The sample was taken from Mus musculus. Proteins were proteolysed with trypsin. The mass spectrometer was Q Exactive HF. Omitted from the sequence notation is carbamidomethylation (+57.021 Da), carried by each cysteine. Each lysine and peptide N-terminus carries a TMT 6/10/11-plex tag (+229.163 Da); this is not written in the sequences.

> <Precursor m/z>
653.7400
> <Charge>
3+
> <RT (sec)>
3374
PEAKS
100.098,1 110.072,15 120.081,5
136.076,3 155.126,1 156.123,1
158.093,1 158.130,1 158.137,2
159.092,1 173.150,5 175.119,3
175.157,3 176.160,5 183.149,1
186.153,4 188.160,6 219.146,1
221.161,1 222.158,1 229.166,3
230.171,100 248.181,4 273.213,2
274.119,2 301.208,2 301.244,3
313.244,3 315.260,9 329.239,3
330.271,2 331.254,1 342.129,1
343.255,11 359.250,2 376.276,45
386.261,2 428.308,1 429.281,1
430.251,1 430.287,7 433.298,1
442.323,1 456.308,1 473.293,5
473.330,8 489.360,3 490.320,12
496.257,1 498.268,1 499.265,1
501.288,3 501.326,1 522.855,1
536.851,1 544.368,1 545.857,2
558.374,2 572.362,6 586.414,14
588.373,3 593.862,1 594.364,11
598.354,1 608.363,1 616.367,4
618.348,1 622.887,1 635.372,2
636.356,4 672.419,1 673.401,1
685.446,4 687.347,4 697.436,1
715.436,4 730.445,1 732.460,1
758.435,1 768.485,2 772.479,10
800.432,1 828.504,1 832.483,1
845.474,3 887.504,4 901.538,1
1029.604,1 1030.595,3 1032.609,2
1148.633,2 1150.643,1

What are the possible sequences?
1. ISWVKDGEPLK: 99%

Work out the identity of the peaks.
ion	m/z
imm. W	159.092
intact tag	230.171
a(1)	315.260
b(1)	343.255
y(1)-NH3	359.250
y(1)	376.276
b(2)	430.287
y(2)	489.360
b(5)++	536.851
int. VKD	572.362
y(3)	586.414
a(3)	588.373
b(6)++	594.364
b(3)-H2O	598.354
b(3)	616.367
y(7)++	622.887
y(8)++	672.419
b(4)	715.436
int. SWVK	730.445
y(5)	772.479
y(6)	887.504

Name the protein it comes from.
Titin (Ttn, A2ASS6), residues 26132 to 26142.

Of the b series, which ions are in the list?
b1, b2, b3, b4, b5 and b6.

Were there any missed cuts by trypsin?
1, on the C-terminal side of K5.